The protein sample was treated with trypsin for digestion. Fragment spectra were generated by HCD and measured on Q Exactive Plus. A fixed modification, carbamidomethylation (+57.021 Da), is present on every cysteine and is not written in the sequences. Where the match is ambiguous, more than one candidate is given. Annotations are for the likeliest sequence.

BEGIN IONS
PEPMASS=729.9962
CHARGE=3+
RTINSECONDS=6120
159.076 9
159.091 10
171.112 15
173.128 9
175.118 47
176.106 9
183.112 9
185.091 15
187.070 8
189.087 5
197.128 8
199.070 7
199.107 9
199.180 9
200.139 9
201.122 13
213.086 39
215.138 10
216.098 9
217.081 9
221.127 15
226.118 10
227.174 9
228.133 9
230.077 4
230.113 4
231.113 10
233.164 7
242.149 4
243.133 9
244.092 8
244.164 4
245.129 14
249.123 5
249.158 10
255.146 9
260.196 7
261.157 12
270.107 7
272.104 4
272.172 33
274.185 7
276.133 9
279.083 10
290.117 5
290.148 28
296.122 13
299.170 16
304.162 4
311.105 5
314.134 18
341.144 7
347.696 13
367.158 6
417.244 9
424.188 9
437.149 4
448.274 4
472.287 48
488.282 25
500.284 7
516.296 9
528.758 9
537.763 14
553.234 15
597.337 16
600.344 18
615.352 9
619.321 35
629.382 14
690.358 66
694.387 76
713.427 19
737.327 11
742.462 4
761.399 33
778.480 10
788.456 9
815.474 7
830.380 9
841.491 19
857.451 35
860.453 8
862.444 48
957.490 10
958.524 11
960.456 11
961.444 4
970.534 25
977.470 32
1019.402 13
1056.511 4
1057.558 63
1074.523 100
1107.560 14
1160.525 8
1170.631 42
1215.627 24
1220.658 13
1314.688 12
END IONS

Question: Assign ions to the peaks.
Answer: y_1 +R 175.118, y_2 +E 304.162, y_3 +L 417.244, y_4 +A 488.282, y_5 +M 619.321, y_6 +A 690.358, y_7 +A 761.399, y_8 +T 862.444, y_9 +D 977.470, y_10 +P 1074.523, y_10²⁺ 537.763, b_2 +AS 159.076, b_3 +M 290.117, b_4 +M[+15.9949] 437.149, y_10-H2O 1056.511, y_10-H2O²⁺ 528.758, b_3-H2O 272.104, internal TPD-H2O 296.122, internal TPD 314.134, internal M[+15.9949]YL 424.188, internal M[+15.9949]YLE 553.234

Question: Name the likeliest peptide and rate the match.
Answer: ASMM[+15.9949]YLENGTPDTAAMALER (0.98)

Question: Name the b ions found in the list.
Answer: b2, b3 and b4.

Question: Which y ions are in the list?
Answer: y1, y2, y3, y4, y5, y6, y7, y8, y9 and y10.

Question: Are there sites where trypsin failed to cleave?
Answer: No.